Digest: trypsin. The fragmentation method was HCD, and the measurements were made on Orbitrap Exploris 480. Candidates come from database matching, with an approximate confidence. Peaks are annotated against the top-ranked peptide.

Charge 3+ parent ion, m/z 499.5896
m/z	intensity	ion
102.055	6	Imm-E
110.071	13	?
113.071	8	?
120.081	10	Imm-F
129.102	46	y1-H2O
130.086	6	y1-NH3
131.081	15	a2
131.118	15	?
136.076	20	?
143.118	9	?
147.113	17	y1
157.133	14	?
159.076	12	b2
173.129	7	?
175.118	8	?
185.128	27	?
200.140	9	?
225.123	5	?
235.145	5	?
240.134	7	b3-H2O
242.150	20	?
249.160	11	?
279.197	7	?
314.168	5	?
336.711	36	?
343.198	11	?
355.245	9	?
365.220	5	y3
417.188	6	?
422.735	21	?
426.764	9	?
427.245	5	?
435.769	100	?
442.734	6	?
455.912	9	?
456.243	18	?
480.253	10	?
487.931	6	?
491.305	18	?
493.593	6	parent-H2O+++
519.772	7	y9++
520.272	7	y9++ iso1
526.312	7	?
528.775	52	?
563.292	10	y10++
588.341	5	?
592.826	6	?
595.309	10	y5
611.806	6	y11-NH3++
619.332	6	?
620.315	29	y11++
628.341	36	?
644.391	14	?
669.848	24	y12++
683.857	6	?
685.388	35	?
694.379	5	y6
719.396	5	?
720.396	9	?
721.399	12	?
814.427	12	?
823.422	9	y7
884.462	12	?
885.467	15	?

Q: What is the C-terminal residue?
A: Residue: lysine (K).

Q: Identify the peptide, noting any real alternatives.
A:
#1 GTVNSSKEVTEAFK, almost certain
Probably mixed in: IAEPAAEVAK, charge 2, m/z 499.78; its peaks: b2 (185.128); b3 (314.168); y7 (685.388); y8 (814.427); y9 (885.467)